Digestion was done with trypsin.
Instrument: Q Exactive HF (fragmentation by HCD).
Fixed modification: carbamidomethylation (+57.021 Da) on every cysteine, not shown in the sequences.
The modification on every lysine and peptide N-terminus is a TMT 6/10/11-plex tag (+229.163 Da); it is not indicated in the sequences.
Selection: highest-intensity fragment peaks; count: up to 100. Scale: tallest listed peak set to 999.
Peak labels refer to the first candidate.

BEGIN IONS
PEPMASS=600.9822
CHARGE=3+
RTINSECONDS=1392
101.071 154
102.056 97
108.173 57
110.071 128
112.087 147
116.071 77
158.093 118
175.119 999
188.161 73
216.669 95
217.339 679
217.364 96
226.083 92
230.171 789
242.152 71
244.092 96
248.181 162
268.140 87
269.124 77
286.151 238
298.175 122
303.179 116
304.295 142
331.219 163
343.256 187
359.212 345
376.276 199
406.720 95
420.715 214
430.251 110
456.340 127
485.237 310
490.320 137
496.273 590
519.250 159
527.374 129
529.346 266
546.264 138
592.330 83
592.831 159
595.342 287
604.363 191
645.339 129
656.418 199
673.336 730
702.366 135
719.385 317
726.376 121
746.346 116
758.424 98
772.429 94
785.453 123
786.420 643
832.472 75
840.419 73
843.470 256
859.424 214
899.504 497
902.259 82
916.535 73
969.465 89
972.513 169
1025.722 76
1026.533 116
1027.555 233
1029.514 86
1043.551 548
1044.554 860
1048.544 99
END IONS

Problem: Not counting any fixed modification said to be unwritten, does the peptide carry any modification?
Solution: No, there is none to report.

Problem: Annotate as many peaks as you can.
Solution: cleaved tag (230.171), b2 (496.273), b1 (359.212), y4 (719.385), b6²⁺ (485.237), b3 (595.342), b5²⁺ (420.715), y1 (376.276), y3 (604.363), a1 (331.219), y2 (490.320), y4-NH3 (702.366), H immonium (110.071), b3²⁺ (298.175), b4 (726.376), E immonium (102.056), b6 (969.465), y5 (832.472), b5 (840.419)

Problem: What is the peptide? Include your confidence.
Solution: EHVMNEIDNNK
Conf.: 0.99
Apparently also in the isolation window: EANEILQR/2 at m/z 601.34, with y1 (175.119), y2 (303.179), b2 (430.251), y4 (529.346), b4 (673.336), y6 (772.429), b5 (786.420), y7 (843.470), b6 (899.504)